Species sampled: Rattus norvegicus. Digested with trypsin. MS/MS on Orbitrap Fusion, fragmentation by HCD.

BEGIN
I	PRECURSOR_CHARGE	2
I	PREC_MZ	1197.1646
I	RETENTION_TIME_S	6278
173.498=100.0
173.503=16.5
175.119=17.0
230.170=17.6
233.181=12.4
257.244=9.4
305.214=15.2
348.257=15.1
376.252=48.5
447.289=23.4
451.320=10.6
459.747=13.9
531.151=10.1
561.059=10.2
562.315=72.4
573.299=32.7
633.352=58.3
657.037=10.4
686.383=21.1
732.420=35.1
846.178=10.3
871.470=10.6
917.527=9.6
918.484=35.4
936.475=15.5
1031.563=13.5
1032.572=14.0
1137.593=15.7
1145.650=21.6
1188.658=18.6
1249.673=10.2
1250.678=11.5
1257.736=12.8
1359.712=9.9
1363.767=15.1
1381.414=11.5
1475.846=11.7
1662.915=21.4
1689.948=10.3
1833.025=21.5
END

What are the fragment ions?
175.119 y1
573.299 y5
686.383 y6
936.475 y8
1249.673 y11
1475.846 y13
376.252 b1
447.289 b2
562.315 b3
633.352 b4
732.420 b5
918.484 b7
1031.563 b8
1257.736 b10
1689.948 b14-18
348.257 a1
1188.658 parent-17(2+)
305.214 tag ion
1032.572 b8+i
1250.678 y11+i

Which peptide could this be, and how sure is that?
(+304.21)-AADAVGEILLSLSYLPTAER
Conf.: 99%
Not ruled out: -

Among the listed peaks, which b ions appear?
b1, b2, b3, b4, b5, b7, b8 and b10.